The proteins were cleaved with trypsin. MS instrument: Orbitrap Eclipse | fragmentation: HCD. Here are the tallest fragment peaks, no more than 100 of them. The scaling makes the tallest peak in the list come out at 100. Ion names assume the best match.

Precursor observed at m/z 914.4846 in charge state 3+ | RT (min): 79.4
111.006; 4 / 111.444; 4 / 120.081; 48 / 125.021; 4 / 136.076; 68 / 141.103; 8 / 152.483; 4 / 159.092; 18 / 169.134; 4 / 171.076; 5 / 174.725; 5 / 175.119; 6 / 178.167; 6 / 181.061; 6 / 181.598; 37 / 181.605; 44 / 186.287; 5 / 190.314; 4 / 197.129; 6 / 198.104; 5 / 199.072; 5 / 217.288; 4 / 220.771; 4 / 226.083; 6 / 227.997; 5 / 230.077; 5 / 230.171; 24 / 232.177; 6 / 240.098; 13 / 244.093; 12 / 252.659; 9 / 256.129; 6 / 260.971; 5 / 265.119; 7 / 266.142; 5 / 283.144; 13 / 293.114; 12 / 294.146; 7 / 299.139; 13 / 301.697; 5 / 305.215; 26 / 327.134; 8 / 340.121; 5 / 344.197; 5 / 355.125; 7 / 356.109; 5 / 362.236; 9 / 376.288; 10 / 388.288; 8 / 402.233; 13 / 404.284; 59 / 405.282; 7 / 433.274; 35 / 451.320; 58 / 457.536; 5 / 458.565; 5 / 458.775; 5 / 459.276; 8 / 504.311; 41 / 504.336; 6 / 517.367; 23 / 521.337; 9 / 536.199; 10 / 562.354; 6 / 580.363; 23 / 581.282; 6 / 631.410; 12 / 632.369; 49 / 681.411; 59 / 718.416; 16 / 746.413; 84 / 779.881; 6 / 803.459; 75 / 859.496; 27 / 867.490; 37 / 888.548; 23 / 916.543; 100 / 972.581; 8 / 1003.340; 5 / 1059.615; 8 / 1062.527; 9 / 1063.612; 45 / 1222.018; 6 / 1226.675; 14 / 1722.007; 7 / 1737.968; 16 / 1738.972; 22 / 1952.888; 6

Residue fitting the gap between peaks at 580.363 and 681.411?
A residue mass of 101.048, that of threonine (T), matches the observed gap of 101.048.

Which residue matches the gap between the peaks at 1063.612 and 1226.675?
Measured gap 163.063 versus residue mass 163.063: a match to tyrosine (Y).

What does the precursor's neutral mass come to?
That works out to 2740.432 Da: (m/z − 1.00728) × 3.

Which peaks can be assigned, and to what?
451.32 is y1 +K[+304.2071], 580.36 is y2 +E, 681.41 is y3 +T, 867.49 is y4 +W, 404.28 is b1 +[+304.2071]-V, 517.37 is b2 +I, 631.41 is b3 +N, 803.46 is b5 +DG, 916.54 is b6 +L, 1063.61 is b7 +F, 1226.68 is b8 +Y, 562.35 is y2-H2O, 376.29 is a1, 888.55 is a6, 230.08 is internal-ND, 244.09 is internal-QD, 265.12 is internal-YE-CO, 293.11 is internal-YE, 299.14 is internal-YY-CO, 327.13 is internal-YY, 536.20 is internal-YEQD, 120.08 is F immonium, 136.08 is Y immonium, 159.09 is W immonium, 305.22 is tag ion

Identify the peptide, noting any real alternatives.
[+304.2071]-VINDGLFYYEQDLWTEK[+304.2071] (0.99)

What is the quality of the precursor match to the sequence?
The deviation from the calculated m/z of 914.4821 is +2.7 ppm.

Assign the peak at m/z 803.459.
m/z 803.459, ion b5, the first 5 residues (VINDG), charge 1+.